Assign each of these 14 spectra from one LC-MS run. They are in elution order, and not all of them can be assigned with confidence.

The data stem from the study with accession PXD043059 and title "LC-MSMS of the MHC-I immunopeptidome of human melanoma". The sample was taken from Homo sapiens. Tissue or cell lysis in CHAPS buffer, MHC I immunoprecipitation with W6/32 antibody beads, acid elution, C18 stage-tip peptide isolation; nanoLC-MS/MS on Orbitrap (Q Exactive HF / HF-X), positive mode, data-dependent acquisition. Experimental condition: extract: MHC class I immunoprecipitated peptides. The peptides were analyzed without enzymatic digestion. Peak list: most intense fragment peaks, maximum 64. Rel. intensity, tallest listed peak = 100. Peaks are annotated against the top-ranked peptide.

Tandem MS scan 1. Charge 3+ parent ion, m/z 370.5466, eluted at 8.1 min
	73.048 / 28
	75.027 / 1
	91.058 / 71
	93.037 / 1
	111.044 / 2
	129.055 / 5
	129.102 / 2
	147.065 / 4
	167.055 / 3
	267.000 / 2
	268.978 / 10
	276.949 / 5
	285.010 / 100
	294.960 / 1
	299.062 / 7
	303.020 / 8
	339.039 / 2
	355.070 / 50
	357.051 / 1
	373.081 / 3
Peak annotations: no assignments
Best candidate: no confident match

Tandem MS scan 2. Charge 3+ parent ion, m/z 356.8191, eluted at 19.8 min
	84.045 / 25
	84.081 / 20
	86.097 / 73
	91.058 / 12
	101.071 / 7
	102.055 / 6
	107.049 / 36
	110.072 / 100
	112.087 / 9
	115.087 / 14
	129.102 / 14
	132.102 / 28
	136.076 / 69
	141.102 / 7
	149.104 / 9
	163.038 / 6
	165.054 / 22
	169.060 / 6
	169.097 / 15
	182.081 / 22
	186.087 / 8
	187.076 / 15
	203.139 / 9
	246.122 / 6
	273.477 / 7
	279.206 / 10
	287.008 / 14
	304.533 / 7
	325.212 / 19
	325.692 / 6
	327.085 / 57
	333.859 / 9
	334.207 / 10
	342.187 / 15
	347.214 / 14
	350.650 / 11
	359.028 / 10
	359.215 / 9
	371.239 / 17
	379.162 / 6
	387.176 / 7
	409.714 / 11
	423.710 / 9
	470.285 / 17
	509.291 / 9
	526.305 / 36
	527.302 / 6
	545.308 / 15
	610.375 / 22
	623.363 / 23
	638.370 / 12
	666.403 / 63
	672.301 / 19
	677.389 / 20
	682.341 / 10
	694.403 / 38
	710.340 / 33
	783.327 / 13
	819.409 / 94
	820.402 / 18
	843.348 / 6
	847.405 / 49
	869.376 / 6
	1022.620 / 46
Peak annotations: no assignments
Best candidate: none found

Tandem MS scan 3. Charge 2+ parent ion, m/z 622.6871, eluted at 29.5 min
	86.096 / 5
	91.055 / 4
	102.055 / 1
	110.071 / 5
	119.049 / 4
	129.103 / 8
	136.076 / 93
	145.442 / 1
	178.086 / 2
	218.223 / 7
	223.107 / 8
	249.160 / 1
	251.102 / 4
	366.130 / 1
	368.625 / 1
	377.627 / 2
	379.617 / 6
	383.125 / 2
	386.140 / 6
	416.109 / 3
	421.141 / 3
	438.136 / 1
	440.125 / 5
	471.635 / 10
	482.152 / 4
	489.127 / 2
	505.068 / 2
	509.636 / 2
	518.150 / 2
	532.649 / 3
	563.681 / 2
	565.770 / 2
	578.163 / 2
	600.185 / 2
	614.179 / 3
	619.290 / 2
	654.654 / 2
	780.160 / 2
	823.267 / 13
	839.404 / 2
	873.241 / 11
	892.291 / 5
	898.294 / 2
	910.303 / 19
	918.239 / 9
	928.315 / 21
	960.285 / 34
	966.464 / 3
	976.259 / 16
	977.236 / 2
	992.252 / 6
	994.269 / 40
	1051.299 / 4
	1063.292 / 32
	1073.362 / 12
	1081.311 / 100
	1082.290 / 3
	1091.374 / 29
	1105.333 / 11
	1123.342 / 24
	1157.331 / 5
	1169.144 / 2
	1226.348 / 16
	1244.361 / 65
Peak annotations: no assignments
Best candidate: no reliable match

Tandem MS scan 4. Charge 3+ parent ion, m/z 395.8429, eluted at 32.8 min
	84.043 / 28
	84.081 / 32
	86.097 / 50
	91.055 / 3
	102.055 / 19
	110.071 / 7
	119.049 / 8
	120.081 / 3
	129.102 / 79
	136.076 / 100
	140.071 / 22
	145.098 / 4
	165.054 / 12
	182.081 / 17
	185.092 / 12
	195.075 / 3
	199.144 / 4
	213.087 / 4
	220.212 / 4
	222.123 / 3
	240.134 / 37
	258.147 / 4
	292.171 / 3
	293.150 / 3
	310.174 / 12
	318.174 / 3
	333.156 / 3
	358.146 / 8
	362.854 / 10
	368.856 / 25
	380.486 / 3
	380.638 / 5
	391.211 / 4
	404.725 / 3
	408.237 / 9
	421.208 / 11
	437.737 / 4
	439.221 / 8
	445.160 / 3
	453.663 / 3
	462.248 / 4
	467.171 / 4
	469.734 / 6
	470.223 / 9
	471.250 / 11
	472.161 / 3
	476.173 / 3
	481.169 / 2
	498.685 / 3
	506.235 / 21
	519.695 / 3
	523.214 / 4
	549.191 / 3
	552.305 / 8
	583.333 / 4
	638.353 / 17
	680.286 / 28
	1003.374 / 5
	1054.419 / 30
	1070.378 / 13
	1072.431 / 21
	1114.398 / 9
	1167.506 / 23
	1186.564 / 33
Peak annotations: no assignments
Best candidate: unassigned

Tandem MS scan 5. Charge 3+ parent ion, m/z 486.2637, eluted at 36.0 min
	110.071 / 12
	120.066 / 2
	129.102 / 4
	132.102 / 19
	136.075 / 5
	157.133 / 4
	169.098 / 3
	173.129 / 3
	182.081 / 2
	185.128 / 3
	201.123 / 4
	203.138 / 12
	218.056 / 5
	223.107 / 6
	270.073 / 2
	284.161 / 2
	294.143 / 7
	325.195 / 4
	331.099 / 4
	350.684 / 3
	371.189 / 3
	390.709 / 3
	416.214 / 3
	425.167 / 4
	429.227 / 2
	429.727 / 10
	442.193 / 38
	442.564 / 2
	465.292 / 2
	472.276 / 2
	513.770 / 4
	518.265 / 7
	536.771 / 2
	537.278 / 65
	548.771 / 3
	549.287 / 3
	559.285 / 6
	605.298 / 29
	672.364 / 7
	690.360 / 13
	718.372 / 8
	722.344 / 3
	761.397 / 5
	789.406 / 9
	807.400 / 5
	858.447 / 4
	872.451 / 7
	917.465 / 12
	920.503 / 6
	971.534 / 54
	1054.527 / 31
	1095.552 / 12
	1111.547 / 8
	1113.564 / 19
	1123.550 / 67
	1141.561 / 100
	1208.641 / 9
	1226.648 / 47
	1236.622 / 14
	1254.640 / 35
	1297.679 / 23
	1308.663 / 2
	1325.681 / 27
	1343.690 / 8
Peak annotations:
132.102 y1 +L
203.138 y2 +A
920.503 y8
518.265 y9++ +D
169.098 b2 +AP
325.195 b3 +R
537.278 b5 +PD
390.709 b7++ +SR
917.465 b8 +H
1054.527 b9 +H
1141.561 b10 +S
1254.640 b11 +L
1325.681 b12 +A
185.128 y2-H2O
1123.550 b10-H2O
1236.622 b11-H2O
1308.663 b12-NH3
1113.564 a10
1226.648 a11
1297.679 a12
173.129 internal SL-CO
201.123 internal SL
110.071 imm H
Best candidate: APRPDSRHHSLAL
Chance of being right: 98%

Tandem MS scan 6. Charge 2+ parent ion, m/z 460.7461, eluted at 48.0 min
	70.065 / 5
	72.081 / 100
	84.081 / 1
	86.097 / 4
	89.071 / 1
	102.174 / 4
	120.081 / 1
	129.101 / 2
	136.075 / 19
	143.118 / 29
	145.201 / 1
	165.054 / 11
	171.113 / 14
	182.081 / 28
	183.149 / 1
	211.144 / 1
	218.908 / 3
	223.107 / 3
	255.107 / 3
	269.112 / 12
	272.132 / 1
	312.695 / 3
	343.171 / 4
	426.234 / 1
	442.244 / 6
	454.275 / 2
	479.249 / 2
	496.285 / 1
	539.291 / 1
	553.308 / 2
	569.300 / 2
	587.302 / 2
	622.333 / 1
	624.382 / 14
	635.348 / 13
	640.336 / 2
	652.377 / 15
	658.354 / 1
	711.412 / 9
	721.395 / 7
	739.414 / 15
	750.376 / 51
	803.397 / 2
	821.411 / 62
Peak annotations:
182.081 y1 +Y
269.112 y2 +S
750.376 y6
821.411 y7 +A
171.113 b2 +VA
553.308 b5 +ERP
652.377 b6 +V
739.414 b7 +S
803.397 y7-H2O
635.348 b6-NH3
721.395 b7-H2O
143.118 a2
624.382 a6
711.412 a7
70.065 imm P
72.081 imm V
136.075 imm Y
Best candidate: VAERPVSY
Chance of being right: 85%

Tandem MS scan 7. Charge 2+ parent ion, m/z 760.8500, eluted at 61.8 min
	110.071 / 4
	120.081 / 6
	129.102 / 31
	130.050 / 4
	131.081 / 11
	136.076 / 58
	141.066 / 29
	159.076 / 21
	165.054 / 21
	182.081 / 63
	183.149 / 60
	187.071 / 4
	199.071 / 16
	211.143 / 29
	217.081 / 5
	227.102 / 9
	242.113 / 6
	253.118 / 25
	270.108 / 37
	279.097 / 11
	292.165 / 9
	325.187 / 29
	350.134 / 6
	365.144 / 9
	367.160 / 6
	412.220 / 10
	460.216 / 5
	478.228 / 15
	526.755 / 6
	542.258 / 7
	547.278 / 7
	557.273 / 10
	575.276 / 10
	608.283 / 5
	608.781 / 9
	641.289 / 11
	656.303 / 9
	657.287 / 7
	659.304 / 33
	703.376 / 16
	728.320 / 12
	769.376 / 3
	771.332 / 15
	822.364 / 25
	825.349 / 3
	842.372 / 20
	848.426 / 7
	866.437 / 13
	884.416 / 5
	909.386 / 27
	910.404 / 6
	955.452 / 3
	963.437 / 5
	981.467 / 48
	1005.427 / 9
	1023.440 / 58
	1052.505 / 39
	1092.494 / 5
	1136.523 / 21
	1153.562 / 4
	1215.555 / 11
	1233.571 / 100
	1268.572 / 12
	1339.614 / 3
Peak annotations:
182.081 y1 +Y
253.118 y2 +A
659.304 y5 +KYD
822.364 y6 +Y
1023.440 y8 +NS
1136.523 y9 +L
1233.571 y10 +P
159.076 b2 +AS
1268.572 b11
1339.614 b12 +A
350.134 y3-H2O
641.289 y5-H2O
1005.427 y8-H2O
1215.555 y10-H2O
608.283 y10-H2O++
608.781 y10-NH3++
141.066 b2-H2O
270.108 b3-H2O
367.160 b4-H2O
131.081 a2
183.149 internal PL-CO
187.071 internal DA
199.071 internal SE-H2O
211.143 internal PL
217.081 internal SE
227.102 internal EP
279.097 internal YD
292.165 internal YK
325.187 internal PLN
365.144 internal NSY
412.220 internal PLNS
478.228 internal LNSY
542.258 internal SYKY
703.376 internal PLNSYK
136.076 imm Y
Best candidate: ASEPLNSYKYDAY
Chance of being right: 99%

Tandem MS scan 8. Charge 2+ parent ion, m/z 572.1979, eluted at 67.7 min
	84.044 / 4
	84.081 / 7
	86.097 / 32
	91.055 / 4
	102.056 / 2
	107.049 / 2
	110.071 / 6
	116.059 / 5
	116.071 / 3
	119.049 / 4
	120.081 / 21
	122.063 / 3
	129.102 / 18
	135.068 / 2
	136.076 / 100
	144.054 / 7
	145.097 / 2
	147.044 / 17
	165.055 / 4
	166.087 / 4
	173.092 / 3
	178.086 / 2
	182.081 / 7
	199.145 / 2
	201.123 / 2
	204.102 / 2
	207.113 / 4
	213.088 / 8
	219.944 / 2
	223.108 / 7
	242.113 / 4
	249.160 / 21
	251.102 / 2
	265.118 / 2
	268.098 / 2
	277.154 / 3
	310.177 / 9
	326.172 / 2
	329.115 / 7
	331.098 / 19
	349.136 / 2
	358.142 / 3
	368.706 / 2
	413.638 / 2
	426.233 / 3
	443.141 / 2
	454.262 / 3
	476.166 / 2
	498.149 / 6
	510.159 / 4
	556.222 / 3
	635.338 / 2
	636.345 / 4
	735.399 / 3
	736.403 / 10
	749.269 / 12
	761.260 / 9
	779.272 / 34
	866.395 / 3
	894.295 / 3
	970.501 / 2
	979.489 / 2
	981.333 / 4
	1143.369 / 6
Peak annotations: no assignments
Best candidate: unassigned

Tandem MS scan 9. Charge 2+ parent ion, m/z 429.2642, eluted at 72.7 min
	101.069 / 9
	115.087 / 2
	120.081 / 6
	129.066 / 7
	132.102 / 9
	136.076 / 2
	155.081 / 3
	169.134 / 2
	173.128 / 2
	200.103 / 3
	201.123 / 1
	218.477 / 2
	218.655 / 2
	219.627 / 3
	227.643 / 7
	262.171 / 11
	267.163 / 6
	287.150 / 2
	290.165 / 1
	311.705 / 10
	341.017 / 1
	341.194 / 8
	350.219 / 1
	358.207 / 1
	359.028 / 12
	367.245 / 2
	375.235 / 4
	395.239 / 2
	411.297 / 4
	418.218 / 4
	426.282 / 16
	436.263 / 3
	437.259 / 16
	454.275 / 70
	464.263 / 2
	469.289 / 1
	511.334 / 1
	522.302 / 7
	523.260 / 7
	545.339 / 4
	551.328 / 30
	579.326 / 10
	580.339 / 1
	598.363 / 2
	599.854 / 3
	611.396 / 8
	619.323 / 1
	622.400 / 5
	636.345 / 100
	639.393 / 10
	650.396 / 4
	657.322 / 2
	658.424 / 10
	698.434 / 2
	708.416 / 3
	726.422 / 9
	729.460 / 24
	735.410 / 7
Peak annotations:
132.102 y1 +L
545.339 y5
658.424 y6 +L
729.460 y7 +A
129.066 b2 +GA
200.103 b3 +A
469.289 b5 +LR
639.393 b7 +GL
726.422 b8 +S
201.123 y2-H2O
708.416 b8-H2O
101.069 a2
611.396 a7
698.434 a8
Best candidate: GAALRGLSL
Chance of being right: 95%
Another precursor seems to contribute: SPRLPVGGFRSL, 3+, precursor 429.25. Ions: b3 341.194, y3 375.235, b4 454.275, y4 522.302, b5 551.328, y5 579.326, y6 636.345, b6 650.396, y7 735.410

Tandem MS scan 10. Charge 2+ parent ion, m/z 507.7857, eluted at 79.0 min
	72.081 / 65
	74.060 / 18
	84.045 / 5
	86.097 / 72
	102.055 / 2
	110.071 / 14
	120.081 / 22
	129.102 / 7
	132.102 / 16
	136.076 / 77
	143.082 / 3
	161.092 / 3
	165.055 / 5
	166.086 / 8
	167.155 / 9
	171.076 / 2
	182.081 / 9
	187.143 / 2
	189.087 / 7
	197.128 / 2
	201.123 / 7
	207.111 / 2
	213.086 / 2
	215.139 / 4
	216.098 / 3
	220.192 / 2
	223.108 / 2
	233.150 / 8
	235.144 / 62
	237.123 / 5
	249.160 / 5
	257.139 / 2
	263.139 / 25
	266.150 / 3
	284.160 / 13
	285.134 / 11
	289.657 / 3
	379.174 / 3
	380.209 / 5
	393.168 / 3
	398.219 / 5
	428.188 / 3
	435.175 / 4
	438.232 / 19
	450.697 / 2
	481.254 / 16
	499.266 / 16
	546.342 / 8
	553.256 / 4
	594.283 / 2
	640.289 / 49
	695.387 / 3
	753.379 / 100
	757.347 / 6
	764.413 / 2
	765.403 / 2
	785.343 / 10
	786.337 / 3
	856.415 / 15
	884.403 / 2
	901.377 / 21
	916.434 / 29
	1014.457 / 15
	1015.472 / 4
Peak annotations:
132.102 y1 +L
233.150 y2 +T
285.134 b2 +HF
398.219 b3 +I
499.266 b4 +T
695.387 b6 +PV
215.139 y2-H2O
380.209 b3-H2O
481.254 b4-H2O
289.657 b5-H2O++
764.413 b7-H2O
257.139 a2
266.150 internal PVS-H2O
284.160 internal PVS
72.081 imm V
74.060 imm T
86.097 imm L/I
110.071 imm H
120.081 imm F
Best candidate: HFITPVSTL
Chance of being right: 95%

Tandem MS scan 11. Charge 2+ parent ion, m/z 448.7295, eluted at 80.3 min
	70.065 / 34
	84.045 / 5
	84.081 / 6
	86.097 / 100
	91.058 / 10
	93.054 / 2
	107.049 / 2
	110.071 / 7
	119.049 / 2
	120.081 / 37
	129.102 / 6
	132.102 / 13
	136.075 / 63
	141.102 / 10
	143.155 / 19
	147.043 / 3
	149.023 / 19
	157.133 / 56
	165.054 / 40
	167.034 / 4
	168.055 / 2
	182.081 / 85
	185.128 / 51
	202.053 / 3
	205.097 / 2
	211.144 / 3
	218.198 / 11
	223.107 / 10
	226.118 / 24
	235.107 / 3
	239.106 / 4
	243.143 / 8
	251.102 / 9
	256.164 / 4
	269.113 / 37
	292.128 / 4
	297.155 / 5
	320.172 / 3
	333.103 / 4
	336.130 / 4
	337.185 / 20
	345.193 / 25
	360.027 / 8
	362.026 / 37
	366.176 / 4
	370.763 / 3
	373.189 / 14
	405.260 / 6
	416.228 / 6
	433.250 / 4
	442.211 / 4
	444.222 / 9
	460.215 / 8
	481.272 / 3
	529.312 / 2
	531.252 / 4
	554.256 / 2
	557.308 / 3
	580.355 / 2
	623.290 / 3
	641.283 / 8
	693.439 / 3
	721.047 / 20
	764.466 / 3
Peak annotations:
182.081 y1 +Y
269.113 y2 +S
641.283 y6
185.128 b2 +AL
256.164 b3 +A
481.272 b6 +PAG
251.102 y2-H2O
623.290 y6-H2O
157.133 a2
205.097 internal GF
226.118 internal PAG
235.107 internal FS
292.128 internal GFS
297.155 internal APAG
373.189 internal PAGF
460.215 internal PAGFS
70.065 imm P
86.097 imm L/I
120.081 imm F
136.075 imm Y
Best candidate: ALAPAGFSY
Chance of being right: 75%

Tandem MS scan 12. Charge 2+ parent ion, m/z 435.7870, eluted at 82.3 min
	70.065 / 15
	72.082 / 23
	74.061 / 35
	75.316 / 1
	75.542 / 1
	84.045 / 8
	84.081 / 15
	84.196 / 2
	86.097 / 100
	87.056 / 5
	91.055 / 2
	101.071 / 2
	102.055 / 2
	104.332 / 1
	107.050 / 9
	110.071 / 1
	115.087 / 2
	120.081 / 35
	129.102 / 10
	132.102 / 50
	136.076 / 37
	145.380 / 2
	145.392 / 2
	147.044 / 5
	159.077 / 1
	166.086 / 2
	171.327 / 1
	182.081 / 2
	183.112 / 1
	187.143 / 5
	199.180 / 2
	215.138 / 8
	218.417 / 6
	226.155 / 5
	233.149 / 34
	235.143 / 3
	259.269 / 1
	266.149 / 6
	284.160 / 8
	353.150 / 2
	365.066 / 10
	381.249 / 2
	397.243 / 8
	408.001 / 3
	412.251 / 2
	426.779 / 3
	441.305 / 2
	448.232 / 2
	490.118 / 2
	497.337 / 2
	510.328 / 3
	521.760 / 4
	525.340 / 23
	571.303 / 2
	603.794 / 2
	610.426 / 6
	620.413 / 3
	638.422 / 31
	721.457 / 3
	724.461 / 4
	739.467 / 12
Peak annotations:
132.102 y1 +L
233.149 y2 +T
226.155 b2 +KP
412.251 b4 +SV
525.340 b5 +L
638.422 b6 +L
739.467 b7 +T
215.138 y2-H2O
441.305 y4-H2O
724.461 y7-H2O
620.413 b6-H2O
721.457 b7-H2O
610.426 a6
426.779 p-H2O++
266.149 internal PSV-H2O
284.160 internal PSV
397.243 internal PSVL
510.328 internal PSVLL
70.065 imm P
72.082 imm V
74.061 imm T
84.081 imm K-NH3
86.097 imm L/I
Best candidate: KPSVLLTL
Chance of being right: 80%

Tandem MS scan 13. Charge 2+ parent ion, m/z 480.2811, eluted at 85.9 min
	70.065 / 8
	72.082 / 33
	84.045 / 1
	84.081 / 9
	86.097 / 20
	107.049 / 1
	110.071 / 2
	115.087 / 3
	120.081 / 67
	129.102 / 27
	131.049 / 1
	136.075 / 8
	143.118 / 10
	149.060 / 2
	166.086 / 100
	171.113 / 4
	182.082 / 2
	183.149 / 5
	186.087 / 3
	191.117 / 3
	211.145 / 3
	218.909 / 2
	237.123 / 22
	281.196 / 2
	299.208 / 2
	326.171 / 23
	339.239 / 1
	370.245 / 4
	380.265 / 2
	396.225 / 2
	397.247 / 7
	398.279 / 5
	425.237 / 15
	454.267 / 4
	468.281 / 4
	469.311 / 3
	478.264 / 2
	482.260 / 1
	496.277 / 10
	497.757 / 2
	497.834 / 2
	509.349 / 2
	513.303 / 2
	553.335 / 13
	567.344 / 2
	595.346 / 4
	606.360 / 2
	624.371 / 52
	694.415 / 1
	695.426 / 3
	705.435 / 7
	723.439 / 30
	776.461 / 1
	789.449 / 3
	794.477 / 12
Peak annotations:
166.086 y1 +F
237.123 y2 +A
789.449 y7
171.113 b2 +GL
299.208 b3 +K
509.349 b5 +PL
624.371 b6 +D
723.439 b7 +V
794.477 b8 +A
281.196 b3-H2O
606.360 b6-H2O
705.435 b7-H2O
776.461 b8-H2O
143.118 a2
183.149 internal PL-CO
211.145 internal PL
326.171 internal PLD
339.239 internal LKP
425.237 internal PLDV
454.267 internal KPLD
496.277 internal PLDVA
70.065 imm P
72.082 imm V
84.081 imm K-NH3
86.097 imm L/I
120.081 imm F
Best candidate: GLKPLDVAF
Chance of being right: 95%

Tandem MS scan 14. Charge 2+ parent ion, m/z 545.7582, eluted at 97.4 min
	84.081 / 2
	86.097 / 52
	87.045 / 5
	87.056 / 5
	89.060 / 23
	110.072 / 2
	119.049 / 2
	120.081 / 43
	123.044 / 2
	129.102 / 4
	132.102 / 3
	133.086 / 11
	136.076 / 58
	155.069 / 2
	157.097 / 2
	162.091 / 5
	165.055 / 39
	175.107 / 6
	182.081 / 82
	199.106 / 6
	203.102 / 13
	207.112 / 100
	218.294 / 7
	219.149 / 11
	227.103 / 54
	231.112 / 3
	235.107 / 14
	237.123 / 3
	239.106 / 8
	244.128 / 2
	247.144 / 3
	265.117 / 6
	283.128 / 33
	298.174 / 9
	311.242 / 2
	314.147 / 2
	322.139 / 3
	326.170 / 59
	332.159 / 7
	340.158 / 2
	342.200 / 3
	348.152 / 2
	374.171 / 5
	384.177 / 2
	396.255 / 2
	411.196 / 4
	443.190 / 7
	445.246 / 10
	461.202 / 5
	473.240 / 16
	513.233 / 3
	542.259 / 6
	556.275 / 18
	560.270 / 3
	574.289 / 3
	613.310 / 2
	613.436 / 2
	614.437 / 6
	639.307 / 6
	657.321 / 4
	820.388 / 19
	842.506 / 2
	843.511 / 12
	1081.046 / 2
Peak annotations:
182.081 y1 +Y
283.128 y2 +T
384.177 y3 +T
235.107 b2 +SF
332.159 b3 +P
461.202 b4 +E
560.270 b5 +V
265.117 y2-H2O
513.233 y4-H2O
314.147 b3-H2O
443.190 b4-H2O
542.259 b5-H2O
207.112 a2
175.107 internal TT-CO
199.106 internal PE-CO
203.102 internal TT
219.149 internal VF-CO
227.103 internal PE
247.144 internal VF
326.170 internal PEV
374.171 internal FPE
473.240 internal FPEV
574.289 internal PEVFT
120.081 imm F
136.076 imm Y
Best candidate: SFPEVFTTY
Chance of being right: 99%